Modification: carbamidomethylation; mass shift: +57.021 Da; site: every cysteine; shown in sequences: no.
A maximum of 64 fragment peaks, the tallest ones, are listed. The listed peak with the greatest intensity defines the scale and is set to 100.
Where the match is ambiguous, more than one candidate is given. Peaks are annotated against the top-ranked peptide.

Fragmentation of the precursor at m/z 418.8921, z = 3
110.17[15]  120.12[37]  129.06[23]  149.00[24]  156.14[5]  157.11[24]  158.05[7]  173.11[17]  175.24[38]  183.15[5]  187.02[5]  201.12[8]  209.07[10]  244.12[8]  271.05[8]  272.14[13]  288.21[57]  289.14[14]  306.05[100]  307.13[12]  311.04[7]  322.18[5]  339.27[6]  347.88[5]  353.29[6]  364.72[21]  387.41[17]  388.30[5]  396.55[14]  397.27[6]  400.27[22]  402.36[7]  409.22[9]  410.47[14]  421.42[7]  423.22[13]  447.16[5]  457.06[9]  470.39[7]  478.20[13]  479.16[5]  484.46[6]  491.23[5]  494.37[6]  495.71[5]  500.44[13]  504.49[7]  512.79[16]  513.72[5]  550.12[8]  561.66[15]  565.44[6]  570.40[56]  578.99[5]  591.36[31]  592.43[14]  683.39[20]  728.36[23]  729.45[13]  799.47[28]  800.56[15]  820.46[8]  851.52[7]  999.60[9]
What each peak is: 175.24: y1 +R | 306.05: y2 +M | 478.20: y4 +GD | 591.36: y5 +L | 728.36: y6 +H | 364.72: y6++ | 799.47: y7 +A | 400.27: y7++ | 457.06: y8++ +I | 999.60: y9 +S | 500.44: y9++ | 550.12: y10++ +V | 157.11: b2 +VG | 288.21: y2-H2O | 491.23: y9-H2O++ | 110.17: immonium H | 479.16: y4 isotope | 592.43: y5 isotope | 729.45: y6 isotope | 800.56: y7 isotope
Potential peptides: {"VGVSIAHLGDMR": "99%"}
Modified residues: none
Elemental formula: C53H91N17O16S
Calculated mass: 1253.6550 Da
Explained intensity: 49%
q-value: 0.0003
Protein's organism: Methylorubrum extorquens
Observed mass: 1253.654 Da
Order taken from the database: V1-G2, G9-D10

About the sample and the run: Sample from Methylorubrum extorquens PA1. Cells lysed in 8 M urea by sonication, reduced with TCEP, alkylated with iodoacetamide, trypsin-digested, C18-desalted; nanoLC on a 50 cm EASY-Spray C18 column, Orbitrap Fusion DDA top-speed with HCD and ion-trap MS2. Recorded for this sample: strain: PA1; material: bacterial cells. For digestion, trypsin was used. Data were collected with HCD fragmentation on Orbitrap Fusion. Expect fragment mass errors of up to 0.5 m/z.